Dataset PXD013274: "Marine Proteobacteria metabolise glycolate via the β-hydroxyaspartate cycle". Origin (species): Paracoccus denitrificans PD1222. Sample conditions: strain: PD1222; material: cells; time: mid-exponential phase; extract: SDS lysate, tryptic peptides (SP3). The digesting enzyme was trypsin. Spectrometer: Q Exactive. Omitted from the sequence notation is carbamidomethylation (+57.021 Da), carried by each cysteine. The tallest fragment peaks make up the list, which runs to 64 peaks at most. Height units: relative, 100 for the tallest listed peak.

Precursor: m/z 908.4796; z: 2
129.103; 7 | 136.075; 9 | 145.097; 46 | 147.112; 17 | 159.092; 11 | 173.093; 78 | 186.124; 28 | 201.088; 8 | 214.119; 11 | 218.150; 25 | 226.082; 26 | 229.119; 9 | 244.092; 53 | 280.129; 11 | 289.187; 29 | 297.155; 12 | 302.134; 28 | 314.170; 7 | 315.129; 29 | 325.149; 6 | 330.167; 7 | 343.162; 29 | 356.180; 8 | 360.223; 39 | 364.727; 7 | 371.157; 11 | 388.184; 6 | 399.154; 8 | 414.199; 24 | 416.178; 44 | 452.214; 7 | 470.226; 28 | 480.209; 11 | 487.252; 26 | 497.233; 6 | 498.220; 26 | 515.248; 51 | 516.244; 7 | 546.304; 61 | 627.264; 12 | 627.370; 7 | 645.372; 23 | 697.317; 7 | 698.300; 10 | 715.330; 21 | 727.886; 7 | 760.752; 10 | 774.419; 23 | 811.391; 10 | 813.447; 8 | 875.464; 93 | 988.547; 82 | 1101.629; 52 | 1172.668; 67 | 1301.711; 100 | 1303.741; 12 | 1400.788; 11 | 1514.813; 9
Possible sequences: {"TAENVEALLTEVWAAAK": "99%"}
Formula: C81H130N20O27
Mass error: +1.8 ppm
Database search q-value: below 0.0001
Precursor neutral mass: 1814.945 Da
Fragment matches:
129.103; 7 (y1-H2O) | 136.075; 9 (?) | 145.097; 46 (a2) | 147.112; 17 (y1) | 159.092; 11 (imm. W) | 173.093; 78 (b2) | 186.124; 28 (internal NV-CO) | 201.088; 8 (internal AE) | 214.119; 11 (internal NV) | 218.150; 25 (y2) | 226.082; 26 (internal EN-H2O) | 229.119; 9 (internal VE) | 244.092; 53 (internal EN) | 280.129; 11 (?) | 289.187; 29 (y3) | 297.155; 12 (?) | 302.134; 28 (b3) | 314.170; 7 (internal EAL) | 315.129; 29 (internal AEN) | 325.149; 6 (internal ENV-H2O) | 330.167; 7 (internal TEV) | 343.162; 29 (internal ENV) | 356.180; 8 (?) | 360.223; 39 (y4) | 364.727; 7 (?) | 371.157; 11 (?) | 388.184; 6 (a4) | 399.154; 8 (b4-NH3) | 414.199; 24 (internal AENV) | 416.178; 44 (b4) | 452.214; 7 (?) | 470.226; 28 (?) | 480.209; 11 (?) | 487.252; 26 (a5) | 497.233; 6 (b5-H2O) | 498.220; 26 (b5-NH3) | 515.248; 51 (b5) | 516.244; 7 (internal TEVW) | 546.304; 61 (y5) | 627.264; 12 (b6-NH3) | 627.370; 7 (?) | 645.372; 23 (y6) | 697.317; 7 (b7-H2O) | 698.300; 10 (b7-NH3) | 715.330; 21 (b7) | 727.886; 7 (?) | 760.752; 10 (?) | 774.419; 23 (y7) | 811.391; 10 (b8-NH3) | 813.447; 8 (?) | 875.464; 93 (y8) | 988.547; 82 (y9) | 1101.629; 52 (y10) | 1172.668; 67 (y11) | 1301.711; 100 (y12) | 1303.741; 12 (?) | 1400.788; 11 (y13) | 1514.813; 9 (y14)